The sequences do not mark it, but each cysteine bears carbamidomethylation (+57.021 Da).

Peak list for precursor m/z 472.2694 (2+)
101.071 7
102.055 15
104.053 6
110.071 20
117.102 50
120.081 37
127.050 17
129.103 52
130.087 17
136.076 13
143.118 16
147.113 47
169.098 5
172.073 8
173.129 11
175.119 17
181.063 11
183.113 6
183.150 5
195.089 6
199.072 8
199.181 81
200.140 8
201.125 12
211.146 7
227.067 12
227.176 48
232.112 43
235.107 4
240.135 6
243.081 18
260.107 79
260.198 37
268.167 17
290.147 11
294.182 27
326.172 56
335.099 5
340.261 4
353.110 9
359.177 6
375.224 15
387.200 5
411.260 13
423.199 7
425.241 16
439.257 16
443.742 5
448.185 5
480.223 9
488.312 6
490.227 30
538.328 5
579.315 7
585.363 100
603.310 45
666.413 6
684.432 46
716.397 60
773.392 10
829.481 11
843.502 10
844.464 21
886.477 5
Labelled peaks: {"147.113": "y1+ +K", "260.198": "y2+ +I", "375.224": "y3+ +D", "488.312": "y4+ +L", "585.363": "y5+ +P", "684.432": "y6+ +V", "844.464": "y7+ +C", "260.107": "b2+ +VC", "359.177": "b3+ +V", "129.103": "y1-H2O+", "130.087": "y1-NH3+", "232.112": "a2+", "326.172": "int PLD", "425.241": "int VPLD", "439.257": "int PLDI"}
Peptide call: VCVPLDIK
Estimated confidence: 0.99
Next best: n/a
Modifications: only the fixed ones | Elemental formula: C42H74N10O12S | Monoisotopic mass: 942.5208 Da | Precursor error: +3.6 ppm | Matched intensity: 42% | Cleavages seen: 7 of 7 | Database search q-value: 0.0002 | Residues the ladder does not order: none

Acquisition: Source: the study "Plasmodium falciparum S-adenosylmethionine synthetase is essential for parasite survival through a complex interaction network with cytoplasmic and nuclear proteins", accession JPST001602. Experimental condition: organism: Plasmodium falciparum; strain: NF54; extract: streptavidin pull-down of biotinylated proteins; method: nanoLC-MS/MS Orbitrap Exploris 480 DDA positive mode. Protein cleavage by trypsin. Fragmentation by HCD.